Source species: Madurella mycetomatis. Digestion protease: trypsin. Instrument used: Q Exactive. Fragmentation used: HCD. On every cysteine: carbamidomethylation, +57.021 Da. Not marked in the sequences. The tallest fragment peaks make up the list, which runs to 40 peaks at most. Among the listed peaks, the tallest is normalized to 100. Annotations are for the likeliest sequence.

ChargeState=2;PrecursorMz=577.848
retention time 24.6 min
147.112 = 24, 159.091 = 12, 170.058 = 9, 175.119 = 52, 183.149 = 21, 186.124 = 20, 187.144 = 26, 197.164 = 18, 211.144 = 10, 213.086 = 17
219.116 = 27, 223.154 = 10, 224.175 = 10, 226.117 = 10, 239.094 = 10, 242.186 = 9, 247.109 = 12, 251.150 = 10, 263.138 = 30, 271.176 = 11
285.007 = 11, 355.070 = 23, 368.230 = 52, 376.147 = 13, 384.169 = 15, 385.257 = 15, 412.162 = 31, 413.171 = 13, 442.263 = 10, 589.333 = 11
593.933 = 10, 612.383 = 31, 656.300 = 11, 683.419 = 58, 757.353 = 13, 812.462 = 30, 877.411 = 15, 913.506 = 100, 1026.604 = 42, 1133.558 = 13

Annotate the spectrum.
- 913.506: y9
- 683.419: y7
- 368.230: y3-17
- 175.119: y1
- 1026.604: y10
- 612.383: y6
- 812.462: y8
- 183.149: internal-IP-28
- 385.257: y3
- 271.176: y2-17
- 224.175: b2-18
- 211.144: internal-IP
- 242.186: b2

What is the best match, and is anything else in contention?
- KLTEAGGIPIR | almost certain, 99%